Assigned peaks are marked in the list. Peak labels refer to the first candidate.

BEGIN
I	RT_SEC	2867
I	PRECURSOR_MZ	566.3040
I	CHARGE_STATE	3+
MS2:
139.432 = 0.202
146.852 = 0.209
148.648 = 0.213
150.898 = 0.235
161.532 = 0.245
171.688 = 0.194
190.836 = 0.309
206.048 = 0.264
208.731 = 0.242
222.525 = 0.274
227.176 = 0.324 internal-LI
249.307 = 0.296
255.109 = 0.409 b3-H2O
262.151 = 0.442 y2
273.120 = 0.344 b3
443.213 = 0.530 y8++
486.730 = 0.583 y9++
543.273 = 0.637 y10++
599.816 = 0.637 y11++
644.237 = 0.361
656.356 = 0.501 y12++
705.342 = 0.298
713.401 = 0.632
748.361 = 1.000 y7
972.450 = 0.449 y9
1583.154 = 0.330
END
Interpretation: GSQLIILSHGNVSESR
Posterior probability: 99%
Could also be: none
Modified residues: none; Precursor error: -0.1 ppm; Backbone bonds with an ion: 8 of 15; Protein match: glutamate synthase (NADH) (PBANKA_1009500, A0A509AMP0); Position in protein: 888-903; Observed mass: 1695.890 Da

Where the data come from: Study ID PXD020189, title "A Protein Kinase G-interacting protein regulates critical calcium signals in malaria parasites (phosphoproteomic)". This sample is of Plasmodium berghei ANKA origin. The proteins had been digested by trypsin. Data acquired on Orbitrap Fusion Lumos.